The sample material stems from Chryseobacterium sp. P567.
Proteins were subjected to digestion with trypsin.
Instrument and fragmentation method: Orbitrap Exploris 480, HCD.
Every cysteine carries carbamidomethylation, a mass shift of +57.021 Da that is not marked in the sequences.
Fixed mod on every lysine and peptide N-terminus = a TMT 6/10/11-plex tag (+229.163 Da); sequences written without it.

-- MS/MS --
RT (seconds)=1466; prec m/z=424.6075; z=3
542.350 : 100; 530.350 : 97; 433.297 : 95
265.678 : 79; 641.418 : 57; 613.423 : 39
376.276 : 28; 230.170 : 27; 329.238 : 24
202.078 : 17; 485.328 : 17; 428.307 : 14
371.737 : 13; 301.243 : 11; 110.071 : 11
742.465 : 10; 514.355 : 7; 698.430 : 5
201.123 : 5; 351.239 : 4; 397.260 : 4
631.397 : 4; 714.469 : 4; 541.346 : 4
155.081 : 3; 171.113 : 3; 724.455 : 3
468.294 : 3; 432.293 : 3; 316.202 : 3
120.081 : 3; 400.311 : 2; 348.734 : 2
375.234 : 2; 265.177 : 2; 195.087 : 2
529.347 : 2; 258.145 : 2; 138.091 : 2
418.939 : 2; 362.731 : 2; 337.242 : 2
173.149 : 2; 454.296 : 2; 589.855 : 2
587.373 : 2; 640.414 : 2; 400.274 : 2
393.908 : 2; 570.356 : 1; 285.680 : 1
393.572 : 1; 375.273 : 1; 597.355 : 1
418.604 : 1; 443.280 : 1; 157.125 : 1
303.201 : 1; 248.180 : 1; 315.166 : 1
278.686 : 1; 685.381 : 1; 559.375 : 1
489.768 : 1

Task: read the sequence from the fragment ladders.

The precursor is at m/z 424.6075, its charge is 3+, and its neutral mass is 1270.801 Da.

The y series is read from the C-terminus and starts from water plus a proton (19.018):
y1 376.276: +357.258 = K(+229.16)
y2 433.297: +57.021 = G
y3 530.350: +97.053 = P
y4 631.397: +101.047 = T
Remaining mass between the last y ion and MH+: 640.41 = a gap, not read here

b fragments, read from the N-terminus, starting with one proton (1.007):
b1 329.238: +328.231 = V with the terminal +229.16
b2 428.307: +99.069 = V
b3 485.328: +57.021 = G
b4 542.350: +57.022 = G
b5 641.418: +99.068 = V
b6 742.465: +101.047 = T
End of the b ladder to MH+ - H2O: 511.33 = a gap, not read here

The matched peptide is VVGGVTPGK, calculated mass 1270.801 Da.

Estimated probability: 0.99
Peak assignments: y1 at 376.28 | y2 at 433.30 | y3 at 530.35 | y3^2+ at 265.68 | y4 at 631.40 | y4^2+ at 316.20 | b1 at 329.24 | b2 at 428.31 | b3 at 485.33 | b4 at 542.35 | b5 at 641.42 | b6 at 742.47 | b6-H2O at 724.46 | a1 at 301.24 | a2 at 400.31 | a4 at 514.36 | a5 at 613.42 | a6 at 714.47 | precursor-H2O^3+ at 418.60 | PG internal at 155.08 | VT internal at 201.12 | GVT internal at 258.15 | GGVT internal at 315.17 | intact tag at 230.17